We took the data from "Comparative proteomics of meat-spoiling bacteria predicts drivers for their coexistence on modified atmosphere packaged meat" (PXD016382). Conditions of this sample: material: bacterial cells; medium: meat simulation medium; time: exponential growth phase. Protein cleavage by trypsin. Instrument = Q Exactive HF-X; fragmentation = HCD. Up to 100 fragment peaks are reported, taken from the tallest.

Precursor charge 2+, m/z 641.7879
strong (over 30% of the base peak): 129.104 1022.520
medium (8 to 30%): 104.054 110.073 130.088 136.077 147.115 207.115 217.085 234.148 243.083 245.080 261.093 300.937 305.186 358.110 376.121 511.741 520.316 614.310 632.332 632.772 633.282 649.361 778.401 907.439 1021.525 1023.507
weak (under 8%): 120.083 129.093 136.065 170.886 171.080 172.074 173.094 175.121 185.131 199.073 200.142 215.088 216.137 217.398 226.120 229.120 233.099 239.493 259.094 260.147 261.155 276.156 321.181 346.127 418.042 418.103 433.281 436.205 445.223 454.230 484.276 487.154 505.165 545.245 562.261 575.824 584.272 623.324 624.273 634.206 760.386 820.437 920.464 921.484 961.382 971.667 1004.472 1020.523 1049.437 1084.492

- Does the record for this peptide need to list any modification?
  Yes. What should be reported: formylation on the N-terminus.

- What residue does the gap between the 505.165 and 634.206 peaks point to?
  The residue mass of glutamate (E) is 129.043, which matches the gap of 129.041.

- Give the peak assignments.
  147.12 [y1] | 234.15 [y2] | 305.19 [y3] | 433.28 [y4] | 520.32 [y5] | 649.36 [y6] | 778.40 [y7] | 907.44 [y8] | 454.23 [y8++] | 511.74 [y9++] | 562.26 [y10++] | 261.09 [b2] | 376.12 [b3] | 505.17 [b4] | 634.21 [b5] | 1049.44 [b9] | 129.10 [y1-H2O] | 130.09 [y1-NH3] | 216.14 [y2-H2O] | 632.33 [y6-NH3] | 760.39 [y7-H2O] | 445.22 [y8-H2O++] | 1004.47 [y9-H2O] | 243.08 [b2-H2O] | 358.11 [b3-H2O] | 487.15 [b4-H2O] | 233.10 [a2] | 632.77 [prec-H2O++] | 633.28 [prec-NH3++] | 346.13 [TDE internal] | 104.05 [M immonium]

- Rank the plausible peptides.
  1. [Formyl]-MTDEEESKASK [highly likely]
2. MT[Formyl]DEEESKASK [less likely]
Same sequence; the site is what is uncertain.